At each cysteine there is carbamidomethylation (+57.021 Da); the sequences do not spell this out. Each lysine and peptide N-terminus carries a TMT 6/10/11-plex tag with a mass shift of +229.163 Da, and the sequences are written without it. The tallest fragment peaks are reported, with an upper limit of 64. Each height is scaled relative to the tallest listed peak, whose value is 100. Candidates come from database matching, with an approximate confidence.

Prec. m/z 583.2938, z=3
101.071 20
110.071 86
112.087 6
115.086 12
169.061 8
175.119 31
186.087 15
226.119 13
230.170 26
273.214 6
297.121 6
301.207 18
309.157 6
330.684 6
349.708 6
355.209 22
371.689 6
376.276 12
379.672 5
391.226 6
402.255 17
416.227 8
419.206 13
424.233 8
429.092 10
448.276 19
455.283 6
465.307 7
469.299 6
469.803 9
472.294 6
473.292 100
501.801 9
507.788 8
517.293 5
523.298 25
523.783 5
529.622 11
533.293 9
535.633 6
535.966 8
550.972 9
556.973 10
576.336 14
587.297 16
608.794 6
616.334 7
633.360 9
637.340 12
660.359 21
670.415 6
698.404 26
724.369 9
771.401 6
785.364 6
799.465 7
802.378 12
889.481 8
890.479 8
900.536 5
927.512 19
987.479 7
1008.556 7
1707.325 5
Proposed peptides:
* AFQGQGQGQGQEQR, probability 0.99
PTMs: only the fixed ones | Molecular formula: C69[13C]4H115N24[15N]O25 | Precursor mass error: -0.3 ppm | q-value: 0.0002
Interpreted peaks:
101.071 20 immonium Q
110.071 86 none
112.087 6 immonium R-NH3
115.086 12 none
169.061 8 none
175.119 31 y1
186.087 15 none
226.119 13 none
230.170 26 intact tag
273.214 6 a1
297.121 6 none
301.207 18 b1
309.157 6 y5^2
330.684 6 none
349.708 6 none
355.209 22 none
371.689 6 none
376.276 12 none
379.672 5 none
391.226 6 none
402.255 17 none
416.227 8 none
419.206 13 none
424.233 8 none
429.092 10 none
448.276 19 b2
455.283 6 none
465.307 7 none
469.299 6 none
469.803 9 none
472.294 6 none
473.292 100 none
501.801 9 none
507.788 8 none
517.293 5 none
523.298 25 none
523.783 5 none
529.622 11 none
533.293 9 none
535.633 6 none
535.966 8 none
550.972 9 none
556.973 10 none
576.336 14 b3
587.297 16 none
608.794 6 none
616.334 7 b4-NH3
633.360 9 b4
637.340 12 none
660.359 21 none
670.415 6 none
698.404 26 none
724.369 9 none
771.401 6 none
785.364 6 y7-NH3
799.465 7 none
802.378 12 y7
889.481 8 none
890.479 8 none
900.536 5 none
927.512 19 none
987.479 7 y9
1008.556 7 none
1707.325 5 none

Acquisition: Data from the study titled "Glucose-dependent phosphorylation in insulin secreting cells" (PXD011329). Sample origin: Rattus norvegicus. Recorded for this sample: strain: INS-1E; material: cell lysate; medium: Krebs-Ringer bicarbonate HEPES buffer; extract: TiO2 phosphopeptide-enriched; multiplexed conditions: high glucose 16.7 mM and low glucose 2.5 mM at 5, 30 and 60 min. Digestion of the proteins employed trypsin. The instrument used was LTQ Orbitrap Elite.